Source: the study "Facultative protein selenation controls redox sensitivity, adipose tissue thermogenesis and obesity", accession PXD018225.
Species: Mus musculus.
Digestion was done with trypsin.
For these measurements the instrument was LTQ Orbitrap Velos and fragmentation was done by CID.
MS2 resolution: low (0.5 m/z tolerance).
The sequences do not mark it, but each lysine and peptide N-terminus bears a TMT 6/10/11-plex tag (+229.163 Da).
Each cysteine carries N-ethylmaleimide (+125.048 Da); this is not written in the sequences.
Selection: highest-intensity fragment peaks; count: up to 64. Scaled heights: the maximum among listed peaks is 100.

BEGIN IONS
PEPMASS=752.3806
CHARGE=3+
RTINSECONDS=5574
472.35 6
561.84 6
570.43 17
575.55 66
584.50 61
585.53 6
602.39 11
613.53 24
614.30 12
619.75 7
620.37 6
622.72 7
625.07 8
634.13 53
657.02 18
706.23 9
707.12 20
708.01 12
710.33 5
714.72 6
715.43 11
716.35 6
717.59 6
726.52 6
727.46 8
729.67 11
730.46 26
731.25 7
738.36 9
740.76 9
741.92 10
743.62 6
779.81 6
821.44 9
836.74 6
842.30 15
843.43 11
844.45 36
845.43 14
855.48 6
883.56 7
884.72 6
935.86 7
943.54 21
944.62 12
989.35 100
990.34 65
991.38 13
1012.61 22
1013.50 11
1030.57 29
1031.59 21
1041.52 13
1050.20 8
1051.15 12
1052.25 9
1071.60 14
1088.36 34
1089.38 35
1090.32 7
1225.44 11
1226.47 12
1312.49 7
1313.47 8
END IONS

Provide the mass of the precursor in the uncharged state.
It is 2254.120 Da, since (m/z − 1.00728) × 3 gives that value.

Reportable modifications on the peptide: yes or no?
Nope.

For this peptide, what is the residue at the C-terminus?
R, that is, arginine.

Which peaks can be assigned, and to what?
y6 (989.35), b9-H2O++ (575.55), y6 13C (990.34), b9++ (584.50), b10++ (634.13), b6 (844.45), y7 (1088.36), b8 (1030.57), y8++ (613.53), b8 13C (1031.59), b7 (943.54), y9++ (657.02), y5 (842.30), b6 13C (845.43), b7 13C (944.62), b4 (602.39), y8 (1225.44), b5 (715.43), y10++ (706.23), b12++ (821.44), y9 (1312.49), b5 13C (716.35)

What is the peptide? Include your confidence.
1. VSSVLEVSHVFCCPNR (99%)

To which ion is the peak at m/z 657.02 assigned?
Peak m/z 657.02 -> y9++: the last 9 residues (SHVFCCPNR), charge 2+.

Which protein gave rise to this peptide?
Elongator complex protein 2 (Elp2, Q91WG4), residues 2 to 17 (not unique: other genes encoding it, 1).

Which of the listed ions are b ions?
b4, b5, b6, b7, b8, b9, b10 and b12.